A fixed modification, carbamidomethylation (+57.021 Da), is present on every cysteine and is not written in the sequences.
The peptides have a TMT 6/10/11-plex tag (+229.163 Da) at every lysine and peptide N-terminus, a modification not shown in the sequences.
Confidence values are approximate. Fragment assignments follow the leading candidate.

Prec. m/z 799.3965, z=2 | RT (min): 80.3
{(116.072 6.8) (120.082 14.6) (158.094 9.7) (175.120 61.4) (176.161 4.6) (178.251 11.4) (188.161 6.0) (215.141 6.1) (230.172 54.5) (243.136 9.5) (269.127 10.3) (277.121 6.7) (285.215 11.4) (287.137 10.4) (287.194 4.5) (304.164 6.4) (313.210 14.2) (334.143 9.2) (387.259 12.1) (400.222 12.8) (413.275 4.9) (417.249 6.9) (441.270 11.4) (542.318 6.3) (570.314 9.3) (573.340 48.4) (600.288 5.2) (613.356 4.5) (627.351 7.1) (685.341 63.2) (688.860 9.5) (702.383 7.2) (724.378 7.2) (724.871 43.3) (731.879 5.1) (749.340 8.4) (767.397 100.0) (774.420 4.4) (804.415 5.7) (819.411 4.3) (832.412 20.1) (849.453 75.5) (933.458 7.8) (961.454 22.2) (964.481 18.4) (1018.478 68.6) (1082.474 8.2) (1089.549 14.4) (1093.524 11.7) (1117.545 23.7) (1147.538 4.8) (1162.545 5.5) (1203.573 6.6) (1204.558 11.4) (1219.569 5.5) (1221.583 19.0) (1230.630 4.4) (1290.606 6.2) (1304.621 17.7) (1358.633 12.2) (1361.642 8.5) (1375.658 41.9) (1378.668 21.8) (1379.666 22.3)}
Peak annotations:
175.12,y1
304.16,y2
417.25,y3
573.34,y5
702.38,y6
849.45,y7
964.48,y8
1093.52,y9
1221.58,y10
749.34,b4
1082.47,b7
158.09,y1-NH3
287.14,y2-NH3
400.22,y3-NH3
1203.57,y10-H2O
1204.56,y10-NH3
441.27,b2-CH4SO
570.31,b3-CH4SO
685.34,b4-CH4SO
832.41,b5-CH4SO
961.45,b6-CH4SO
1018.48,b7-CH4SO
1117.55,b8-CH4SO
1230.63,b9-CH4SO
767.40,precursor-CH4SO^2+
334.14,int FEG
120.08,imm. F
230.17,whole tag
Possible sequences:
1) M[Oxidation]QEDFEGVLER, 0.99
Mods: oxidation on M1
Calculated monoisotopic mass: 1596.7657 Da
Precursor mass error: +8.0 ppm
Explained intensity: 66%
Backbone bonds with an ion: 10 of 10
Precursor neutral mass: 1596.778 Da

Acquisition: Biological source: Desulfitobacterium hafniense DCB-2. The sample: strain: DCB-2; material: cells; extract: OFF-Gel peptide fraction; fraction: 01. The digest was prepared with trypsin. For these measurements the instrument was Orbitrap Fusion Lumos and fragmentation was done by HCD.